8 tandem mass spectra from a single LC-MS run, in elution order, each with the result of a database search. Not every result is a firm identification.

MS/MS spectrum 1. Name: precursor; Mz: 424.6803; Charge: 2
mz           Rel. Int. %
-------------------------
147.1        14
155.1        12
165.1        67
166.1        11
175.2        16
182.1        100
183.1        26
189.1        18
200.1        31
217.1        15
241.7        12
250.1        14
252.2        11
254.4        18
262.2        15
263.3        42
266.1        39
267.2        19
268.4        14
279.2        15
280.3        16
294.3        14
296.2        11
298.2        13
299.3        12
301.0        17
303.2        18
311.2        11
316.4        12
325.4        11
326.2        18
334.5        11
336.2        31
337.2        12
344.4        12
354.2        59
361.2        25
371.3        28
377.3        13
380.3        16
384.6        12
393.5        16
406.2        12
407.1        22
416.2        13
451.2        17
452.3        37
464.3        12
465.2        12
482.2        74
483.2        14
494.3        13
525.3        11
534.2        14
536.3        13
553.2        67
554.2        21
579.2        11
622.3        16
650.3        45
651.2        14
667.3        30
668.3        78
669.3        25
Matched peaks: 182.1 y1 +Y; 296.2 y2 +N; 217.1 b2 +SE; 354.2 b3 +H; 482.2 b4 +Q; 553.2 b5 +A; 667.3 b6 +N; 336.2 b3-H2O; 465.2 b4-NH3; 650.3 b6-NH3; 189.1 a2; 326.2 a3; 483.2 b4 13C; 554.2 b5 13C; 651.2 b6-NH3 13C
Suggested sequence: SEHQANY (95%)
Molecular formula: C35H49N11O14

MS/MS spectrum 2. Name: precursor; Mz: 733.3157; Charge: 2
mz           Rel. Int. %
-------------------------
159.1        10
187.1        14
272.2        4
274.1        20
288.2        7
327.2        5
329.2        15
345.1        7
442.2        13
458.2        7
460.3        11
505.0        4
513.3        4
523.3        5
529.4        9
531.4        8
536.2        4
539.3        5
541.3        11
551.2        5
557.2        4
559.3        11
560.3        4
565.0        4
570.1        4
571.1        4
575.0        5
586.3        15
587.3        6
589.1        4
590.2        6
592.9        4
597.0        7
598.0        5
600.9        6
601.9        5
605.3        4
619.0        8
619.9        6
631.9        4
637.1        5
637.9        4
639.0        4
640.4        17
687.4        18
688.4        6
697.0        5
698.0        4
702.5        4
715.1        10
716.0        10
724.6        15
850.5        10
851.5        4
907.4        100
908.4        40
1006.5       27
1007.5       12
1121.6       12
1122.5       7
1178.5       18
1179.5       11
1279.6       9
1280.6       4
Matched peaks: 272.2 y2 +PR; 329.2 y3 +G; 458.2 y4 +E; 529.4 y5 +A; 586.3 y6 +G; 687.4 y7 +T; 850.5 y8 +M(+31.99); 907.4 y9 +G; 1006.5 y10 +V; 1121.6 y11 +D; 1178.5 y12 +G; 1279.6 y13 +T; 640.4 y13²⁺; 187.1 b2 +GE; 288.2 b3 +T; 345.1 b4 +G; 460.3 b5 +D; 559.3 b6 +V; 327.2 b4-H2O; 442.2 b5-H2O; 541.3 b6-H2O; 159.1 a2; 531.4 a6; 724.6 p-H2O²⁺; 560.3 b6 13C; 587.3 y6 13C; 688.4 y7 13C; 851.5 y8 13C; 908.4 y9 13C; 1007.5 y10 13C; 1122.5 y11 13C; 1179.5 y12 13C; 1280.6 y13 13C
Suggested sequence: GETGDVGM(+31.99)TGAEGPR (90%)
Molecular formula: C56H92N18O26S

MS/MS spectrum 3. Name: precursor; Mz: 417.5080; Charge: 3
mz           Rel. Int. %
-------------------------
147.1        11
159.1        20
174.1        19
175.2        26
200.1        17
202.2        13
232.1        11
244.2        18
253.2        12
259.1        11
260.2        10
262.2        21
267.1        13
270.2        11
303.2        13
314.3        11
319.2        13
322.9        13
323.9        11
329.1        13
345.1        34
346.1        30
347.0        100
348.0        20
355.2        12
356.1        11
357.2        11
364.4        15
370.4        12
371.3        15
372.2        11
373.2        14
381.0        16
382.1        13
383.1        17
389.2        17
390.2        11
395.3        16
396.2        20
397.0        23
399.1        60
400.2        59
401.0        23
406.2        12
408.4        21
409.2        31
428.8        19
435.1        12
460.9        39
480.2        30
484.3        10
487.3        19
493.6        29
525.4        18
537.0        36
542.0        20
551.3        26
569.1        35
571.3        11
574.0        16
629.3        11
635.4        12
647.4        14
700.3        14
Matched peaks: 175.2 y1 +R; 262.2 y2 +S; 409.2 y3 +M(+15.99); 480.2 y4 +A; 551.3 y5 +A; 460.9 y8²⁺ +E(+21.98)FA; 525.4 y9²⁺ +E; 569.1 y10²⁺ +S; 202.2 b2 +NS; 629.3 b5 +EE(+21.98)F; 700.3 b6 +A; 244.2 y2-H2O; 174.1 a2
Suggested sequence: NSEEFAAAM(+15.99)SR + a sodium ion in place of a proton (+21.982 Da) (site open) (90%)

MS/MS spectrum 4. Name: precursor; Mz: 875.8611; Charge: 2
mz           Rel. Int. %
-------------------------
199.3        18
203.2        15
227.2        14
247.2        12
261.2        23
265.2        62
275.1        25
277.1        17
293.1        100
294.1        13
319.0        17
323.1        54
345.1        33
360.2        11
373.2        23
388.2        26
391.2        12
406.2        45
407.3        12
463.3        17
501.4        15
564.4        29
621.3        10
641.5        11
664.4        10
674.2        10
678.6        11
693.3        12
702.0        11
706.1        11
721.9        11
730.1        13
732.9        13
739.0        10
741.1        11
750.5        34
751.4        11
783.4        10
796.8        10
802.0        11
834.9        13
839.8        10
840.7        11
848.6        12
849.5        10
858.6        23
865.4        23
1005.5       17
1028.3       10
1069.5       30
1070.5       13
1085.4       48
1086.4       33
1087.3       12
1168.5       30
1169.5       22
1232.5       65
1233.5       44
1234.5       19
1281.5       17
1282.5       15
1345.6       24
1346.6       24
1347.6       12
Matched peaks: 261.2 y2 +NK; 463.3 y4 +SD; 564.4 y5 +T; 693.3 y6 +E; 750.5 y7 +G; 865.4 y8 +D; 1028.3 y9 +M(+31.99); 1085.4 y10 +G; 1232.5 y11 +M(+15.99); 1345.6 y12 +I; 730.1 y13²⁺ +L; 293.1 b2 +EY; 406.2 b3 +L; 275.1 b2-H2O; 388.2 b3-H2O; 501.4 b4-H2O; 265.2 a2; 407.3 b3 13C; 751.4 y7 13C; 1086.4 y10 13C; 1233.5 y11 13C; 1346.6 y12 13C
Suggested sequence: EYLIM(+15.99)GM(+31.99)DGETSDNK (90%)
Molecular formula: C70H111N17O31S2

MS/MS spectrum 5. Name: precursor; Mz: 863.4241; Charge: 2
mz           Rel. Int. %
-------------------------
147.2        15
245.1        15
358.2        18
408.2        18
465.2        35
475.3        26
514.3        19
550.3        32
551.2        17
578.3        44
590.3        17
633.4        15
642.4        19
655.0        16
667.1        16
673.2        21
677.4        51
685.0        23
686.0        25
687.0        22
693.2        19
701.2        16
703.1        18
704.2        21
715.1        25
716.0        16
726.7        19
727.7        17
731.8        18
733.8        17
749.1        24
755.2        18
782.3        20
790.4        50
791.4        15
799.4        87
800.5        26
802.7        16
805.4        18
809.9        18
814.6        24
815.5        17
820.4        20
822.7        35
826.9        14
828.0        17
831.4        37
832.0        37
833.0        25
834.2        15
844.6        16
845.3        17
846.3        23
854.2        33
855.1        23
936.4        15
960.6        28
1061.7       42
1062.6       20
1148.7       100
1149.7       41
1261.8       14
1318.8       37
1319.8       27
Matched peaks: 147.2 y1 +K; 475.3 y4 +SQI; 590.3 y5 +D; 677.4 y6 +S; 960.6 y9 +GII; 1061.7 y10 +T; 1148.7 y11 +S; 1261.8 y12 +L; 1318.8 y13 +G; 245.1 b2 +M(+15.99)P; 408.2 b3 +M(+31.99); 465.2 b4 +G; 578.3 b5 +L; 936.4 b9; 805.4 b8-H2O; 550.3 a5; 790.4 y7 or y15²⁺; 854.2 p-H2O²⁺; 1062.6 y10 13C; 1149.7 y11 13C; 1319.8 y13 13C
Suggested sequence: M(+15.99)PM(+31.99)GLSTGIISDSQIK (80%) or MP(+15.99)M(+31.99)GLSTGIISDSQIK (10%)
The fragments leave the site open.

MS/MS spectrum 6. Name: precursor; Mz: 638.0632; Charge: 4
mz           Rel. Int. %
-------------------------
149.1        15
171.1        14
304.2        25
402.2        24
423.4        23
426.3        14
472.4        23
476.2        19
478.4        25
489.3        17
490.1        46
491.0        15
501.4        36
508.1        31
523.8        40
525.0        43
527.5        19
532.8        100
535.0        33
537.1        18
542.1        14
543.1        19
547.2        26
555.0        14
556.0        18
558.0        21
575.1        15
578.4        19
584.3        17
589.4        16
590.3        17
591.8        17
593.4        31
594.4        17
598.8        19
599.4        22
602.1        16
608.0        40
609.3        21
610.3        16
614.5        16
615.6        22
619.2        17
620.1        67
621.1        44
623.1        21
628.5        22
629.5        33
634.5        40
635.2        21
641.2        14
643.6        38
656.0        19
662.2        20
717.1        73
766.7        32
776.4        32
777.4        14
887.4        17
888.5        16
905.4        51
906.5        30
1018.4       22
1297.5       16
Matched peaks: 304.2 y2 +ER; 476.2 y4 +GD; 547.2 y5 +A; 662.2 y6 +D; 776.4 y7 +N; 905.4 y8 +E; 1018.4 y9 +I; 590.3 b5; 608.0 b11²⁺; 643.6 b12²⁺ +A; 717.1 b13²⁺ +M(+15.99); 766.7 b14²⁺ +V; 634.5 b12-H2O²⁺; 887.4 b16²⁺ or y8-H2O; 777.4 y7 13C; 906.5 y8 13C
Suggested sequence: SLDHHIVTPLTAM(+15.99)VIENDAGDER (98%)
Molecular formula: C107H173N31O39S

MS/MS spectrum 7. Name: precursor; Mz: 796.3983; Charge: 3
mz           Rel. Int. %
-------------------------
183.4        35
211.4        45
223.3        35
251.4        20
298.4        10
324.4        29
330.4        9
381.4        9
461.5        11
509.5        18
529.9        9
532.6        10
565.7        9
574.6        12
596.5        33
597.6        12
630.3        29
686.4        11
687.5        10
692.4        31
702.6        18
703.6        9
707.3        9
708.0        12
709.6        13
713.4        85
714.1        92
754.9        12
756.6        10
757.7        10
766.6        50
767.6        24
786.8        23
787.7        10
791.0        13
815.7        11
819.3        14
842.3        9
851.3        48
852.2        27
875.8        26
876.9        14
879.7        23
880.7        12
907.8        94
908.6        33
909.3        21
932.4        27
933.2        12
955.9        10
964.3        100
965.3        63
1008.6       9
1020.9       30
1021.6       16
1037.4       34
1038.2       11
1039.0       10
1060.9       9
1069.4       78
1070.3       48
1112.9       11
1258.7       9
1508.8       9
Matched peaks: 381.4 y3 +SM(+15.99)K; 509.5 y5 +GA; 596.5 y6 +S; 709.6 y7 +L; 766.6 y8 +G; 879.7 y9 +L; 1008.6 y10 +E; 786.8 y15²⁺; 851.3 y16²⁺ +E; 907.8 y17²⁺ +L; 964.3 y18²⁺ +L; 1020.9 y19²⁺ +L; 1069.4 y20²⁺ +P; 1112.9 y21²⁺ +S; 251.4 b2 +YS; 461.5 b4 +PL; 574.6 b5 +L; 1508.8 b13; 330.4 b3-H2O; 223.3 a2; 767.6 y8 13C; 880.7 y9 13C
Suggested sequence: YSPLLLENELNAELGLSGASM(+15.99)K with a sodium ion in place of a proton (+21.982 Da); the site is not settled (90%)

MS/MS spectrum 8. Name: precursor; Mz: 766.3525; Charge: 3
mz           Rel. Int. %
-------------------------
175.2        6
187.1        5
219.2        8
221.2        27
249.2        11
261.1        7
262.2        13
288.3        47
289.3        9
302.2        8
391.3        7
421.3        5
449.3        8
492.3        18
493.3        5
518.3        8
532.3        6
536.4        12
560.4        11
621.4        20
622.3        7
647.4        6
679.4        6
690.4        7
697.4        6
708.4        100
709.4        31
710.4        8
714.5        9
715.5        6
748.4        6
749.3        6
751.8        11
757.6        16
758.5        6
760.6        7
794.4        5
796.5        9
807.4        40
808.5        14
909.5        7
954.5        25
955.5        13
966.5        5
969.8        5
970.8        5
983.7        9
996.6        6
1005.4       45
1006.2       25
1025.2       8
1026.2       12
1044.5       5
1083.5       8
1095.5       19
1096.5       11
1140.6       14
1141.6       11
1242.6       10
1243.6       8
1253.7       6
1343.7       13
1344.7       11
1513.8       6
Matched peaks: 175.2 y1 +R; 262.2 y2 +S; 391.3 y3 +E; 492.3 y4 +T; 621.4 y5 +E; 708.4 y6 +S; 807.4 y7 +V; 954.5 y8 +F; 1083.5 y9 +E; 1140.6 y10 +G; 1253.7 y11 +L; 1513.8 y13 +PM(+31.99); 757.6 y13²⁺; 1025.2 y18²⁺; 249.2 b2 +TF; 697.4 b6; 1044.5 b9 +SPM(+31.99); 1343.7 b12 +LGE; 690.4 y6-H2O; 748.4 y13-H2O²⁺; 532.3 b5-H2O; 679.4 b6-H2O; 221.2 a2; 760.6 p-H2O³⁺; 493.3 y4 13C; 622.3 y5 13C; 709.4 y6 13C; 808.5 y7 13C; 955.5 y8 13C; 1141.6 y10 13C; 1344.7 b12 13C
Suggested sequence: TFPGFFSPM(+31.99)LGEFVSETESR (85%) or something unlisted (15%)
Molecular formula: C104H149N23O34S

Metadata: Conditions of this sample: material: plasma extracellular vesicles. Proteolysis: trypsin. Instrument used: Orbitrap Fusion Lumos. Fragmentation used: HCD. Low-resolution MS/MS; allow 0.5 m/z on fragment masses.